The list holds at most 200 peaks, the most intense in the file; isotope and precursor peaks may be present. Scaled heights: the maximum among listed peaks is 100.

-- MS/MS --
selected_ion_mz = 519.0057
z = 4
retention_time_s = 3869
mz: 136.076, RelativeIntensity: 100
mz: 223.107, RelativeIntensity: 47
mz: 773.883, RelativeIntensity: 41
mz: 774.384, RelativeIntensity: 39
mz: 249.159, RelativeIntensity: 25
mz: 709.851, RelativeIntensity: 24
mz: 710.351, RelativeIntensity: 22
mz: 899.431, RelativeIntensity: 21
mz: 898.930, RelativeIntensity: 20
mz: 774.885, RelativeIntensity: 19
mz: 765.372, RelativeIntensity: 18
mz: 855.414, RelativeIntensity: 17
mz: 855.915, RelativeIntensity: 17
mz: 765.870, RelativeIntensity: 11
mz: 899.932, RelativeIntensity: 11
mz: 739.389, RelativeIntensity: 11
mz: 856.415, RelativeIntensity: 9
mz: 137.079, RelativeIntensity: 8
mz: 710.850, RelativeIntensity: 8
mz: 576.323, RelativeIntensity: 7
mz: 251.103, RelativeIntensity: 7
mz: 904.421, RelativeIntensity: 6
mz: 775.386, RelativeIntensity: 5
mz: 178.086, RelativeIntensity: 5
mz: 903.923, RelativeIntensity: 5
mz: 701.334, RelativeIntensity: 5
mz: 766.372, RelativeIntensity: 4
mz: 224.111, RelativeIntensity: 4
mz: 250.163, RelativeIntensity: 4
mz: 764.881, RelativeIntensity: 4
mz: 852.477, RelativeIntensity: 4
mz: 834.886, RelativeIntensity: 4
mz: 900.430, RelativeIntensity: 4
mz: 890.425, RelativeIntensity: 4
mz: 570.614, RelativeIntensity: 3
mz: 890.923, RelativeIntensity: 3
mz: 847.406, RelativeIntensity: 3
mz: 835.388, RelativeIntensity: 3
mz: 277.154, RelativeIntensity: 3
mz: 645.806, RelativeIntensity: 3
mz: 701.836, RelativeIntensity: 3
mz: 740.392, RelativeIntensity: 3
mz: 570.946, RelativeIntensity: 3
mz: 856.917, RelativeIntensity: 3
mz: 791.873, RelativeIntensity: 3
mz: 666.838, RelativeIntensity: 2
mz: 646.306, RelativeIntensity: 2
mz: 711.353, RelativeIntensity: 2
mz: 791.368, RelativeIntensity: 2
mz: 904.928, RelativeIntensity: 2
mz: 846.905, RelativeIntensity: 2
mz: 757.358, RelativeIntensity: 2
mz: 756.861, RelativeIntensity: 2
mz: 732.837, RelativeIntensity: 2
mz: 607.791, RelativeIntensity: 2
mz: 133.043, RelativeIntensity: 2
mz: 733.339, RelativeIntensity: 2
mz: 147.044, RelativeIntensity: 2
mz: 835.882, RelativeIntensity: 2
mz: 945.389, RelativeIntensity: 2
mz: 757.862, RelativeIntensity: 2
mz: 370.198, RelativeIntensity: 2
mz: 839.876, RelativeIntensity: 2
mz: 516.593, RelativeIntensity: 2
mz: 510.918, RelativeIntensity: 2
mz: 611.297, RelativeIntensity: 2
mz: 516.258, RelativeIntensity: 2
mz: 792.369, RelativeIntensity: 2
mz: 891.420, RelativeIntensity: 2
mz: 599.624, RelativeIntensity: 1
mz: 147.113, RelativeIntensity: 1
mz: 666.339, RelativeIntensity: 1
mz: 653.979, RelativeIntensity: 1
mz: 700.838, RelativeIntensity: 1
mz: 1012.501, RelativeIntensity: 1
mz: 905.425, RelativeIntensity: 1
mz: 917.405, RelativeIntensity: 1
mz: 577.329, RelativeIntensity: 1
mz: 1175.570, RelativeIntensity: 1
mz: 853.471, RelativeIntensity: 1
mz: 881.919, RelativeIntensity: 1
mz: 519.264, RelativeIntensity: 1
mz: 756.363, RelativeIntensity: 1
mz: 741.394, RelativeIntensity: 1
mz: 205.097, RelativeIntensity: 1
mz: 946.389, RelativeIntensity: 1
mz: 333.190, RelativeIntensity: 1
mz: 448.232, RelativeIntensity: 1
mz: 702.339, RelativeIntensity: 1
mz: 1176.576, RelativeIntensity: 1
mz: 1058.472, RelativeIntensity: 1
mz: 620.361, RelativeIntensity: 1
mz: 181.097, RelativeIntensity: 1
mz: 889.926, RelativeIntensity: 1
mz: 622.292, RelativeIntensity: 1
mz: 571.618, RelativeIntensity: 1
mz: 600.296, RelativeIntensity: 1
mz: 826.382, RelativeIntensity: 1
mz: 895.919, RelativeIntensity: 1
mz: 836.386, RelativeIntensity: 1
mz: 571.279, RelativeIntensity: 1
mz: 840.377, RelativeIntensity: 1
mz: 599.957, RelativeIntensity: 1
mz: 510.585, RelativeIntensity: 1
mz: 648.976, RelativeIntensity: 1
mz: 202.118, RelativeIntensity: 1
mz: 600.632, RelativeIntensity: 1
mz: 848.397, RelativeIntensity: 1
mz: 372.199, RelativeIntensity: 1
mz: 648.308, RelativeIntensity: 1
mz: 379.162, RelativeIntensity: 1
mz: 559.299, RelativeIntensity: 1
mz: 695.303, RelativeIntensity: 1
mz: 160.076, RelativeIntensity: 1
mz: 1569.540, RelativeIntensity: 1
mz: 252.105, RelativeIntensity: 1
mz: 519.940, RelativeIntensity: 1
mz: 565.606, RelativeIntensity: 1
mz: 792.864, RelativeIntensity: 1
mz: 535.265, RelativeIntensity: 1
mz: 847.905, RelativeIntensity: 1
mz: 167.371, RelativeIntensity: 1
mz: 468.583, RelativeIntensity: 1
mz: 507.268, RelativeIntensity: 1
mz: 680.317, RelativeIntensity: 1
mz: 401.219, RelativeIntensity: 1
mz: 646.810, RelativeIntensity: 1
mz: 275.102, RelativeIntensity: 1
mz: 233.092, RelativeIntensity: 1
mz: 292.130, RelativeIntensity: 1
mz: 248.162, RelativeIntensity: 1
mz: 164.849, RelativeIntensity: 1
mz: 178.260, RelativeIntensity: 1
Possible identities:
- LYSYQSRYC[Carbamidomethyl]LYSRWK 99%
PTMs: carbamidomethylation on C9; Molecular formula: C96H137N25O25S; Monoisotopic mass: 2071.9938 Da; Mass error: -0.1 ppm; Matched intensity: 85%; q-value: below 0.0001; From protein: THO complex subunit 2 (LOC113508377, A0A7E5X1X0); Protein's organism: Trichoplusia ni; Observed mass: 2071.994 Da
Peak assignments: 147.113 [y1 +K] | 333.190 [y2 +W] | 576.323 [y4 +SR] | 739.389 [y5 +Y] | 370.198 [y5 2+] | 852.477 [y6 +L] | 1012.501 [y7 +C[Carbamidomethyl]] | 1175.570 [y8 +Y] | 666.339 [y9 2+ +R] | 709.851 [y10 2+ +S] | 773.883 [y11 2+ +Q] | 516.258 [y11 3+] | 855.414 [y12 2+ +Y] | 570.614 [y12 3+] | 898.930 [y13 2+ +S] | 599.624 [y13 3+] | 653.979 [y14 3+ +Y] | 277.154 [b2 +LY] | 559.299 [y4-NH3] | 701.334 [y10-NH3 2+] | 764.881 [y11-H2O 2+] | 765.372 [y11-NH3 2+] | 846.905 [y12-NH3 2+] | 889.926 [y13-H2O 2+] | 890.425 [y13-NH3 2+] | 249.159 [a2] | 223.107 [internal YS-CO] | 233.092 [internal YS-H2O] | 251.103 [internal YS] | 292.130 [internal YQ] | 372.199 [internal QSR] | 379.162 [internal SYQ] | 535.265 [internal YQSR] | 133.043 [C(cam) immonium] | 136.076 [Y immonium] | 137.079 [Y immonium M+1] | 224.111 [internal YS-CO M+1] | 250.163 [a2 M+1] | 252.105 [internal YS M+1] | 516.593 [y11 3+ M+1] | 570.946 [y12 3+ M+1] | 571.279 [y12 3+ M+2] | 571.618 [y12 3+ M+3] | 577.329 [y4 M+1] | 599.957 [y13 3+ M+1] | 600.296 [y13 3+ M+2] | 600.632 [y13 3+ M+3] | 701.836 [y10-NH3 2+ M+1] | 702.339 [y10-NH3 2+ M+2] | 710.351 [y10 2+ M+1] | 710.850 [y10 2+ M+2] | 711.353 [y10 2+ M+3] | 740.392 [y5 M+1] | 741.394 [y5 M+2] | 765.870 [y11-NH3 2+ M+1] | 766.372 [y11-NH3 2+ M+2] | 774.384 [y11 2+ M+1] | 774.885 [y11 2+ M+2] | 775.386 [y11 2+ M+3] | 847.406 [y12-NH3 2+ M+1] | 847.905 [y12-NH3 2+ M+2] | 855.915 [y12 2+ M+1] | 856.415 [y12 2+ M+2] | 856.917 [y12 2+ M+3] | 890.923 [y13-NH3 2+ M+1] | 891.420 [y13-NH3 2+ M+2] | 899.431 [y13 2+ M+1] | 899.932 [y13 2+ M+2] | 900.430 [y13 2+ M+3] | 1176.576 [y8 M+1]

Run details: Sample: Trichoplusia ni. Recorded for this sample: strain: High Five cells; material: purified recombinant human UBR4/KCMF1/CALM1 complex with copurified insect proteins; extract: HisTrap affinity and size-exclusion purification. The protease used was trypsin. Fragmentation was carried out by HCD, with Orbitrap Exploris 480 as the instrument.